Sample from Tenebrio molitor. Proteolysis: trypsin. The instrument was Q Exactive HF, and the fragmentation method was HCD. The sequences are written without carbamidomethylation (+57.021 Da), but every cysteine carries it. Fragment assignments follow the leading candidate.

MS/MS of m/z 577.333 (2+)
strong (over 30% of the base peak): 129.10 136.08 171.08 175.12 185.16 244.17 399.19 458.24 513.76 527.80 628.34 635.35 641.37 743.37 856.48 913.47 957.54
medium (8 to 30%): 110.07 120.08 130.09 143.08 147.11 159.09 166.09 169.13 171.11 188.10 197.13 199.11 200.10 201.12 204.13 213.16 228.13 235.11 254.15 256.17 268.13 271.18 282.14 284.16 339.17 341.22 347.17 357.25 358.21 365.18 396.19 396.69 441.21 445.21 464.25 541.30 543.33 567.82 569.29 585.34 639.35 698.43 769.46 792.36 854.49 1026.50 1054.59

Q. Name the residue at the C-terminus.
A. It is lysine (K).

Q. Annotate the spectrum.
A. 147.11 y1; 244.17 y2; 358.21 y3; 585.34 y5; 769.46 y7; 957.54 y9; 1054.59 y10; 527.80 y10^2+; 197.13 b2; 129.10 y1-H2O; 130.09 y1-NH3; 169.13 a2

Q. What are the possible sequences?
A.
1. VPTSALNINPK (99%)

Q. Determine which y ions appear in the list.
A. y1, y2, y3, y5, y7, y9 and y10.

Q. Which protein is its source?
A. Serpin domain-containing protein (GEV33_015516, A0A8J6L3X2), residues 206 to 216 (shared; other genes: 1).

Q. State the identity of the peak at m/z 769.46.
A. m/z 769.46: y7, the last 7 residues (ALNINPK), charge 1+.